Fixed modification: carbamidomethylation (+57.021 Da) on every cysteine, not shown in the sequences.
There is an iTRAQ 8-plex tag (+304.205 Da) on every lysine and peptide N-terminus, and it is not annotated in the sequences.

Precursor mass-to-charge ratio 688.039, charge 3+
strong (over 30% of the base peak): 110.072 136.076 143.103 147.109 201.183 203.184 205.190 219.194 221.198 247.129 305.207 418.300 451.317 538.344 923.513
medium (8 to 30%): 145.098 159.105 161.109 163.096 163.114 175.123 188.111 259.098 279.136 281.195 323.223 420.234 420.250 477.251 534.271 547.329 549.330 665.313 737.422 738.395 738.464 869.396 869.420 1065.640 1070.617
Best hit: DNMFGVEGGISLSK, probability 90%
Mods: only the fixed ones
Chemical formula: C76[13C]14H148N22[15N]2O28S
Calculated monoisotopic mass: 2061.1026 Da
Measured neutral mass: 2061.095 Da
Identified fragments:
| m/z | ion |
|---|---|
| 451.317 | y1 |
| 538.344 | y2 |
| 534.271 | b2 |
| 665.313 | b3 |
| 420.234 | b1 |
| 869.420 | b5 |
| 738.464 | y4 |

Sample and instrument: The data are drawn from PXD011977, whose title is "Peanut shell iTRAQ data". Sampled organism(s): Arachis hypogaea. Recorded for this sample: run type: fraction series; material: shell; extract: high-pH reversed-phase peptide fraction; itraq channels: mixed treatment conditions. The proteins were cleaved with trypsin. The mass spectrometer used for acquisition was TripleTOF 5600.